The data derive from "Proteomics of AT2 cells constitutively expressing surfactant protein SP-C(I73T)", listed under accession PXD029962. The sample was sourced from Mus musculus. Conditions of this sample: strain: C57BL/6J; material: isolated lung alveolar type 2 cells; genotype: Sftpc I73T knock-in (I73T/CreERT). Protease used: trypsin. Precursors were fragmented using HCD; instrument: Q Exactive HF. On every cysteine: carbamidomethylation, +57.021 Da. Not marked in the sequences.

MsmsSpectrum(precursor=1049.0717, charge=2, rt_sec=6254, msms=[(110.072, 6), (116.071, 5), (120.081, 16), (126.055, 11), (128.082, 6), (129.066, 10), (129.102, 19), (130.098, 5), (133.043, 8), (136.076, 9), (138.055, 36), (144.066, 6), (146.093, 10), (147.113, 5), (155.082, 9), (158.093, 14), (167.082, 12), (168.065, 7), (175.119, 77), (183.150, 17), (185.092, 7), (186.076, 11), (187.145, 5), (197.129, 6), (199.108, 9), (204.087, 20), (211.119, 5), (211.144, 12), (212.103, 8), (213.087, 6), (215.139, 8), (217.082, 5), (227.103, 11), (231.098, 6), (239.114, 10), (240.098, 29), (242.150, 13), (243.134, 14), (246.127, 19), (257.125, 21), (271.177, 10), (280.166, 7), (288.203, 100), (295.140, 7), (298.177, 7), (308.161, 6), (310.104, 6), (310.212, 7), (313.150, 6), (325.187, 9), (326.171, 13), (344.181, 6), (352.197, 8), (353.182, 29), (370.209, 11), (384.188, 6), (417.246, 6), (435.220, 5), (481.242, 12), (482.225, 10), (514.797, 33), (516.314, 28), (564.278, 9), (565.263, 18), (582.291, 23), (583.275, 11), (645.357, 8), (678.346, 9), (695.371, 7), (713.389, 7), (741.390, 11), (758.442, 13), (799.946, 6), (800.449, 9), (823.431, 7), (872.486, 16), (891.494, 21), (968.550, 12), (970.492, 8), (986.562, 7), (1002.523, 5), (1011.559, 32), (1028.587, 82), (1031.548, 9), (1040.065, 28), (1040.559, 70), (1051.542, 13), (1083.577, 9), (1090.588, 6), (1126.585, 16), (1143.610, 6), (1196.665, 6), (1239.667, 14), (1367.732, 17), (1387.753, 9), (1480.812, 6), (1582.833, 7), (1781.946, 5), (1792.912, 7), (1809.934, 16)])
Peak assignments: y1 (175.119) | y2 (288.203) | y3 (417.246) | y4 (516.314) | y5 (645.357) | y6 (758.442) | y9 (1028.587) | y9++ (514.797) | y10 (1143.610) | y14++ (799.946) | b2 (257.125) | b3 (370.209) | b6 (713.389) | b10 (1126.585) | b16 (1809.934) | y1-NH3 (158.093) | y2-NH3 (271.177) | y9-NH3 (1011.559) | y11-NH3 (1239.667) | y12-NH3 (1367.732) | y13-NH3 (1480.812) | b2-H2O (239.114) | b2-NH3 (240.098) | b3-H2O (352.197) | b3-NH3 (353.182) | b4-H2O (481.242) | b4-NH3 (482.225) | b5-H2O (582.291) | b5-NH3 (583.275) | b6-H2O (695.371) | b7-H2O (823.431) | b9-H2O (1051.542) | b16-NH3 (1792.912) | a16 (1781.946) | precursor-H2O++ (1040.065) | precursor-NH3++ (1040.559) | internal TL-CO (187.145) | internal TL-H2O (197.129) | internal ET-H2O (213.087) | internal TL (215.139) | internal ET (231.098) | internal QL (242.150) | internal LE (243.134) | internal LET-H2O (326.171) | internal LET (344.181) | y14++ isotope (800.449)
Top hit: QQLETLQLDGGRLEVELR, 0.99
Formula: C89H153N27O31
Explained intensity: 62%
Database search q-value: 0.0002
Protein: Keratin, type II cytoskeletal 7 (Krt7, Q9DCV7)
Protein positions: 144-161
Organism: Mus musculus
Measured neutral mass: 2096.129 Da
Order taken from the database: T5-L6, Q7-L8, G11-R12